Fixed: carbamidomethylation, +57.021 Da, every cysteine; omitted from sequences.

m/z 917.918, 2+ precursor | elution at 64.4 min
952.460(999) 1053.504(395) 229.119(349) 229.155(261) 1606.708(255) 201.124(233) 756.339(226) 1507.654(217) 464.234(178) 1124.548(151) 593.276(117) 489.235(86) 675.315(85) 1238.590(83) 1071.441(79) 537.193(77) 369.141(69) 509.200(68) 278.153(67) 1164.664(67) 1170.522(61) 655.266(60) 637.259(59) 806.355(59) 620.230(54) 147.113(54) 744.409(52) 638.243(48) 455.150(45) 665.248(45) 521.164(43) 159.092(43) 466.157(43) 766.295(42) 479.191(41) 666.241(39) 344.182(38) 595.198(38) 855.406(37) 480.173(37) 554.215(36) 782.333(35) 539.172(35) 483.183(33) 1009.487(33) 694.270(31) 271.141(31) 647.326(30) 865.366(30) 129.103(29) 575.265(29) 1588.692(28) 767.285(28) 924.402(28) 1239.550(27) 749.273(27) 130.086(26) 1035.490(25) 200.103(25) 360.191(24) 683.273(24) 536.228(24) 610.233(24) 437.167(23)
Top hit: VEVN[-17.0265]GDNATPVYEWMK - fair, 70%; alternatively anything else - speculative, 30%
Observed mass: 1833.821 Da
Peak identities:
- y1-H2O, 129.103
- y1-NH3, 130.086
- y1, 147.113
- imm. W, 159.092
- a2, 201.124
- b2, 229.119
- y2, 278.153
- int. PVY, 360.191
- int. VN[-17.0265]GD, 369.141
- y3, 464.234
- int. YEW, 479.191
- int. PVYE, 489.235
- y4-H2O, 575.265
- y4, 593.276
- int. YEWM, 610.233
- int. PVYEW, 675.315
- b7-NH3, 694.270
- y5, 756.339
- b8, 782.333
- int. PVYEWM, 806.355
- y6, 855.406
- b9-H2O, 865.366
- y7, 952.460
- y8-H2O, 1035.490
- y8, 1053.504
- y9, 1124.548
- y10, 1238.590
- y13, 1507.654
- y14, 1606.708

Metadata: Source organism: Sordaria macrospora. The sample: strain: R19027 (wild type); genotype: wild type; genome: PRJNA391581; material: mycelium; time: 7 days; medium: BMM liquid medium; method: trypsin digestion, pH 8. The proteins were cleaved with trypsin.